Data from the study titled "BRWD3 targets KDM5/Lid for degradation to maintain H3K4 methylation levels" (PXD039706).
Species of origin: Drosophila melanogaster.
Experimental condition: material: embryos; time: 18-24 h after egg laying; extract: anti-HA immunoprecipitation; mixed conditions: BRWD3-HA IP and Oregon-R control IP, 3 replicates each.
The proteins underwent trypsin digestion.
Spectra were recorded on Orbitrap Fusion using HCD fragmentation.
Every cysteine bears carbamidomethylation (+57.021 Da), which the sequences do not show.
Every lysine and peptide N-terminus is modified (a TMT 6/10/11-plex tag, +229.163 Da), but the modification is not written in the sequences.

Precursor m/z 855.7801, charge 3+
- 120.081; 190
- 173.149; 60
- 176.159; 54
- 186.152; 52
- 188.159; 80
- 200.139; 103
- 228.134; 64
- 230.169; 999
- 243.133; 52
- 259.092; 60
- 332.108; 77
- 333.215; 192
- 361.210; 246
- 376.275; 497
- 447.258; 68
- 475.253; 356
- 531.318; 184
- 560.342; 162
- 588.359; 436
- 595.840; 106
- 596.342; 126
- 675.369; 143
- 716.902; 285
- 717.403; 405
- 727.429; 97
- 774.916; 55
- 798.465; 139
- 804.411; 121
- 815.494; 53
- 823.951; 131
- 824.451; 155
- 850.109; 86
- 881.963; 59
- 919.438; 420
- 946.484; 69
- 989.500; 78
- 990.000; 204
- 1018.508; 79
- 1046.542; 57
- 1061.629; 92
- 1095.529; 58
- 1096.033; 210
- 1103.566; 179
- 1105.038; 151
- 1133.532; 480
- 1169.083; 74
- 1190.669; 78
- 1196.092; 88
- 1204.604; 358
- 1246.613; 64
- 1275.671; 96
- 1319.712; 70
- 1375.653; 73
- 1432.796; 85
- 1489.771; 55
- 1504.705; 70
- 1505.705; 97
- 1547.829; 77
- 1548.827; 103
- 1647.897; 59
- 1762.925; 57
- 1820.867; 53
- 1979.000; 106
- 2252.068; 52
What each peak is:
m/z 120.081: immonium F
m/z 200.139: internal-NL-CO
m/z 228.134: internal-NL
m/z 230.169: whole tag
m/z 243.133: internal-LE
m/z 259.092: internal-EE
m/z 332.108: internal-SED
m/z 333.215: a1
m/z 361.210: b1
m/z 376.275: y1
m/z 447.258: a2
m/z 475.253: b2
m/z 531.318: y7++
m/z 560.342: a3
m/z 588.359: y3
m/z 595.840: y8++
m/z 596.342: y8++ M+1
m/z 675.369: b4
m/z 716.902: y10++
m/z 717.403: y10++ M+1
m/z 727.429: y4-NH3
m/z 798.465: y5-NH3
m/z 804.411: b5
m/z 815.494: y5
m/z 823.951: y12++
m/z 824.451: y12++ M+1
m/z 850.109: parent-NH3+++
m/z 919.438: b6
m/z 989.500: b15++
m/z 1018.508: b7
m/z 1061.629: y7
m/z 1095.529: b17++
m/z 1133.532: b8
m/z 1190.669: y8
m/z 1246.613: b9
m/z 1319.712: y9
m/z 1375.653: b10
m/z 1432.796: y10
m/z 1504.705: b11
m/z 1505.705: b11 M+1
m/z 1547.829: y11
m/z 1548.827: y11 M+1
Peptide call: MNLSEDVDLEEFVARPDK
Match confidence: secure, 99%
Modifications: only the fixed ones | Calculated monoisotopic mass: 2564.3198 Da | Precursor error: -0.5 ppm | Explained intensity: 77% | Backbone bonds with an ion: 13 of 17 | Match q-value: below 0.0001 | Stretches of unproven order: L3-S4, F12-V13, A14-R15, P16-D17